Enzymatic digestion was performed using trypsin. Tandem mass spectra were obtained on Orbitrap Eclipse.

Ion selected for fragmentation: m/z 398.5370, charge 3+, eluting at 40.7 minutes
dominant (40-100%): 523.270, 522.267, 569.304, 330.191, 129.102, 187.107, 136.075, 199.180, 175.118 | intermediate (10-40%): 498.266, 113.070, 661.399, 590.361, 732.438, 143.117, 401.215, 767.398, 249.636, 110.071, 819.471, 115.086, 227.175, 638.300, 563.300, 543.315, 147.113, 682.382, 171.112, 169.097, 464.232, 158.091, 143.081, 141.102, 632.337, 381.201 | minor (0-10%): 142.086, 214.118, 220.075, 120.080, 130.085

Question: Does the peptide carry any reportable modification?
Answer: Yes, record carbamidomethylation on C3.

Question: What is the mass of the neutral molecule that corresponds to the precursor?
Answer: From (m/z − 1.00728) × 3 we get 1192.589 Da.

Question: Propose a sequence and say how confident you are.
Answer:
1. DVC[Carbamidomethyl]SAASSLRK - very high

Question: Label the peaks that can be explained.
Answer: {"y1-H2O": 129.102, "y1-NH3": 130.085, "y1": 147.113, "a2": 187.107, "y5": 590.361, "y6": 661.399, "y7": 732.438, "y8": 819.471}

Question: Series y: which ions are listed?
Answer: y1, y5, y6, y7 and y8.

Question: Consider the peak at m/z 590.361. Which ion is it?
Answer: Peak at m/z 590.361, assigned y5: the last 5 residues (SSLRK), charge 1+.